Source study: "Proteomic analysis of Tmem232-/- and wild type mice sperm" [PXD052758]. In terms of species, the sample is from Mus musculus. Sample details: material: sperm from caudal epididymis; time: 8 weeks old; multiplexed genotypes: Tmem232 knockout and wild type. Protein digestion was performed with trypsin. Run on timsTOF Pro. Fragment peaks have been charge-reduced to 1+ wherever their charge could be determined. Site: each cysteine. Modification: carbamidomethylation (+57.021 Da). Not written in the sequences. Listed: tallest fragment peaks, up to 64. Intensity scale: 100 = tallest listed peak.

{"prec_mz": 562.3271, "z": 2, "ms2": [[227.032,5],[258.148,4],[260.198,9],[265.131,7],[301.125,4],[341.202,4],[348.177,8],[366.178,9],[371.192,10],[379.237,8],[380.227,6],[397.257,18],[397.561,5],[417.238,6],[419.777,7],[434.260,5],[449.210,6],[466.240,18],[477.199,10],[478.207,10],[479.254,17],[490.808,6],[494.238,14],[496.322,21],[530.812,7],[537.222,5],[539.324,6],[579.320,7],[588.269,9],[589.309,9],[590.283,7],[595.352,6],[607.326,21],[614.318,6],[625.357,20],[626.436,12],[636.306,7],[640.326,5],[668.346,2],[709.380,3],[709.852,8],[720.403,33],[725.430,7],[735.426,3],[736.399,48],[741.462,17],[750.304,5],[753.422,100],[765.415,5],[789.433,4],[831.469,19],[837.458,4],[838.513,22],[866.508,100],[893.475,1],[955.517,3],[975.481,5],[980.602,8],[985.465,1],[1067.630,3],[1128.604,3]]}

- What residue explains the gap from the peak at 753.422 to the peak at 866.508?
  A difference of 113.086 is observed; it matches leucine or isoleucine (L/I), residue mass 113.084.

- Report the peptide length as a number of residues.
  Residue count: 10.

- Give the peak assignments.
  260.198 → y2 +LK
397.257 → y3 +H
496.322 → y4 +V
625.357 → y5 +E
753.422 → y6 +Q
866.508 → y7 +L
258.148 → b3 +GSI
380.227 → y3-NH3
735.426 → y6-H2O
736.399 → y6-NH3
709.380 → b7-H2O
366.178 → internal EVH
371.192 → internal LQE
494.238 → internal QEVH

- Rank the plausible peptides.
  GSILQEVHLK
Probability correct: 99%

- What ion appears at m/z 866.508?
  At m/z 866.508: y7, corresponding to the last 7 residues (LQEVHLK), charge 1+.